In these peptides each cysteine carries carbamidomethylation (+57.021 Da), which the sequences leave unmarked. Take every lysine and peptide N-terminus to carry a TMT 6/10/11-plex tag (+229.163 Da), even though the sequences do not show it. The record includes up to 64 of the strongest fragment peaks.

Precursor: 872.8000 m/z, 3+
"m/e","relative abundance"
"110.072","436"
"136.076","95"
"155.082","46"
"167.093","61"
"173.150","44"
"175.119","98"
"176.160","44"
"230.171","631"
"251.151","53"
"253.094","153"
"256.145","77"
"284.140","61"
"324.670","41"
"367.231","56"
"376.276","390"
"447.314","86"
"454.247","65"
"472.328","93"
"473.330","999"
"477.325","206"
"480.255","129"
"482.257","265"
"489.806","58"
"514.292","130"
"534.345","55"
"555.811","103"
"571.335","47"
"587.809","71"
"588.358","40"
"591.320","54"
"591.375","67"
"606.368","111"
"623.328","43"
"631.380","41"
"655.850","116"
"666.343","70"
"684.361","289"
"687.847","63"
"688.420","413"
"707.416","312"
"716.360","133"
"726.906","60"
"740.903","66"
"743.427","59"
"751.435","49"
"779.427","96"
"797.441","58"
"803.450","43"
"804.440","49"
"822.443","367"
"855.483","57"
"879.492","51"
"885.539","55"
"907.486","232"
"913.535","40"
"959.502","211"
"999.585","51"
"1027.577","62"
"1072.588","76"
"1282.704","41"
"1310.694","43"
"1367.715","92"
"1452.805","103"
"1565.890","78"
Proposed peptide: ERVEAVNM[+15.9949]AEGIIHDTETK
ID confidence: secure
PTMs: oxidation on M8
Chemical formula: C105[13C]8H188N28[15N]2O38S
Cleavages seen: 14 of 18
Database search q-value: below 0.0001
Protein match: Stress-70 protein, mitochondrial (Hspa9, P38647)
Location: 577-595
Taxon: Mus musculus
Residues the ladder does not order: E1-E4, A5-V6
Assigned peaks: immonium H at 110.07, intact tag at 230.17, y1 at 376.28, y2 at 477.33, y6(2+) at 480.26, b7(2+) at 514.29, b8(2+) at 587.81, y3-H2O at 588.36, y3 at 606.37, b9(2+) at 623.33, b10(2+) at 687.85, y4 at 707.42, b11(2+) at 716.36, b4 at 743.43, b5-NH3 at 797.44, y5-H2O at 804.44, y5 at 822.44, a6 at 885.54, b6 at 913.54, y6 at 959.50, a7 at 999.59, b7 at 1027.58, y7 at 1072.59, b10-CH4SO at 1310.69, b11-CH4SO at 1367.72

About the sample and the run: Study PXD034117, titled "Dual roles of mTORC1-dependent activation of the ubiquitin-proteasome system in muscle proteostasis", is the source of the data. The sample originates from Mus musculus. Sample conditions: material: skeletal muscle. Protein cleavage by trypsin. Instrument for these spectra: Q Exactive HF.